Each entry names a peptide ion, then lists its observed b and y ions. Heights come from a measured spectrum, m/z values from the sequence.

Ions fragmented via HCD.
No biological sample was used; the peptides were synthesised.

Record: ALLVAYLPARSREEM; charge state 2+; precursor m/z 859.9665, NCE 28
185.128 ... 28 (b(2)); 298.213 ... 73 (b(3)); 397.281 ... 29 (b(4)); 468.318 ... 28 (b(5)); 488.237 ... 19 (y(8)²⁺); 631.381 ... 38 (b(6)); 651.277 ... 23 (y(5)); 656.398 ... 32 (b(12)²⁺);
711.364 ... 16 (y(12)²⁺); 720.920 ... 57 (b(13)²⁺); 744.465 ... 29 (b(7)); 785.441 ... 100 (b(14)²⁺); 975.468 ... 29 (y(8))

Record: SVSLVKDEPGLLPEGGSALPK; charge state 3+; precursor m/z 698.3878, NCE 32
147.113 ... 2 (y(1)); 187.108 ... 12 (b(2)); 244.166 ... 31 (y(2)); 274.140 ... 5 (b(3)); 357.250 ... 4 (y(3)); 387.224 ... 7 (b(4)); 428.232 ... 100 (y(9)²⁺); 429.732 ... 1 (b(8)²⁺);
478.258 ... 1 (b(9)²⁺); 484.774 ... 7 (y(10)²⁺); 486.292 ... 5 (b(5)); 506.769 ... 3 (b(10)²⁺); 515.319 ... 1 (y(5)); 563.311 ... 3 (b(11)²⁺); 572.340 ... 3 (y(6)); 618.353 ... 1 (y(13)²⁺);
629.362 ... 25 (y(7)); 729.414 ... 4 (b(7)); 740.388 ... 4 (y(15)²⁺); 758.404 ... 17 (y(8)); 804.436 ... 1 (y(16)²⁺); 853.970 ... 1 (y(17)²⁺); 855.457 ... 90 (y(9)); 858.457 ... 10 (b(8));
910.512 ... 1 (y(18)²⁺); 954.028 ... 2 (y(19)²⁺); 955.509 ... 1 (b(9)); 968.541 ... 4 (y(10)); 1012.531 ... 22 (b(10)); 1081.625 ... 1 (y(11)); 1125.615 ... 22 (b(11)); 1138.647 ... 1 (y(12));
1235.699 ... 2 (y(13)); 1238.699 ... 9 (b(12)); 1364.742 ... 1 (y(14)); 1479.769 ... 1 (y(15))

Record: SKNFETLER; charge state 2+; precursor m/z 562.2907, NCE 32
175.119 ... 12 (y(1)); 216.134 ... 34 (b(2)); 304.162 ... 3 (y(2)); 330.177 ... 11 (b(3)); 397.706 ... 1 (y(6)²⁺); 417.246 ... 4 (y(3)); 477.246 ... 3 (b(4)); 518.293 ... 18 (y(4));
518.775 ... 11 (y(8)²⁺); 606.288 ... 1 (b(5)); 647.336 ... 25 (y(5)); 707.336 ... 1 (b(6)); 794.404 ... 45 (y(6)); 908.447 ... 100 (y(7)); 949.463 ... 1 (b(8)); 1036.542 ... 1 (y(8))

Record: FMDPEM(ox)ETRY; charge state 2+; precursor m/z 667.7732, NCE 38
182.081 ... 46 (y(1)); 279.116 ... 29 (b(2)); 338.182 ... 19 (y(2)); 394.143 ... 25 (b(3)); 439.230 ... 80 (y(3)); 471.205 ... 50 (y(7)²⁺); 568.273 ... 43 (y(4)); 715.308 ... 46 (y(5));
844.351 ... 43 (y(6)); 941.403 ... 100 (y(7)); 1056.430 ... 24 (y(8)); 1187.471 ... 8 (y(9))

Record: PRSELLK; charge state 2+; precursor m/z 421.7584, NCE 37
147.113 ... 34 (y(1)); 235.622 ... 8 (b(4)²⁺); 254.161 ... 10 (b(2)); 260.197 ... 7 (y(2)); 292.164 ... 2 (b(5)²⁺); 341.193 ... 4 (b(3)); 373.281 ... 1 (y(3)); 470.236 ... 100 (b(4));
583.320 ... 69 (b(5)); 589.356 ... 1 (y(5)); 696.404 ... 12 (b(6))

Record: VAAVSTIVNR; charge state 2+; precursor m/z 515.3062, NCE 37
171.113 ... 78 (b(2)); 175.119 ... 13 (y(1)); 242.150 ... 55 (b(3)); 289.162 ... 5 (y(2)); 301.685 ... 1 (y(5)²⁺); 341.218 ... 2 (b(4)); 388.230 ... 13 (y(3)); 428.250 ... 1 (b(5));
501.314 ... 13 (y(4)); 529.298 ... 1 (b(6)); 602.362 ... 21 (y(5)); 642.382 ... 1 (b(7)); 689.394 ... 100 (y(6)); 788.462 ... 29 (y(7)); 859.500 ... 43 (y(8)); 930.537 ... 15 (y(9))

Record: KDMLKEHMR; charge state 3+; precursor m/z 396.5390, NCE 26
175.119 ... 100 (y(1)); 222.113 ... 23 (y(3)²⁺); 306.159 ... 23 (y(2)); 350.682 ... 13 (y(5)²⁺); 407.224 ... 27 (y(6)²⁺); 443.218 ... 40 (y(3)); 472.744 ... 27 (y(7)²⁺); 530.257 ... 99 (y(8)²⁺);
572.261 ... 34 (y(4)); 700.356 ... 28 (y(5)); 813.440 ... 9 (y(6))

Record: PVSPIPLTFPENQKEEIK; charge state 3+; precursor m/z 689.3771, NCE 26
147.113 ... 8 (y(1)); 197.128 ... 90 (b(2)); 260.197 ... 17 (y(2)); 284.160 ... 75 (b(3)); 381.213 ... 3 (b(4)); 389.239 ... 3 (y(3)); 444.743 ... 3 (y(7)²⁺); 494.297 ... 25 (b(5));
518.282 ... 3 (y(4)); 557.791 ... 36 (y(9)²⁺); 591.350 ... 2 (b(6)); 631.325 ... 10 (y(10)²⁺); 646.377 ... 2 (y(5)); 681.849 ... 7 (y(11)²⁺); 704.434 ... 5 (b(7)); 774.436 ... 1 (y(6));
786.917 ... 96 (y(13)²⁺); 805.482 ... 7 (b(8)); 839.446 ... 1 (b(15)²⁺); 843.459 ... 7 (y(14)²⁺); 888.479 ... 3 (y(7)); 891.985 ... 48 (y(15)²⁺); 903.967 ... 4 (b(16)²⁺); 935.501 ... 100 (y(16)²⁺);
952.550 ... 5 (b(9)); 985.036 ... 10 (y(17)²⁺); 1017.521 ... 2 (y(8)); 1114.574 ... 25 (y(9)); 1261.642 ... 6 (y(10)); 1362.690 ... 4 (y(11)); 1475.774 ... 1 (y(12)); 1572.827 ... 5 (y(13))

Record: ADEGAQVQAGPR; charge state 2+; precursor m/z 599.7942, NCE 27
187.071 ... 63 (b(2)); 272.172 ... 18 (y(2)); 316.114 ... 31 (b(3)); 329.193 ... 46 (y(3)); 373.135 ... 16 (b(4)); 400.230 ... 44 (y(4)); 444.173 ... 31 (b(5)); 506.762 ... 56 (y(10)²⁺);
528.289 ... 100 (y(5)); 627.357 ... 75 (y(6)); 671.299 ... 28 (b(7)); 755.416 ... 87 (y(7)); 826.453 ... 31 (y(8)); 883.474 ... 79 (y(9))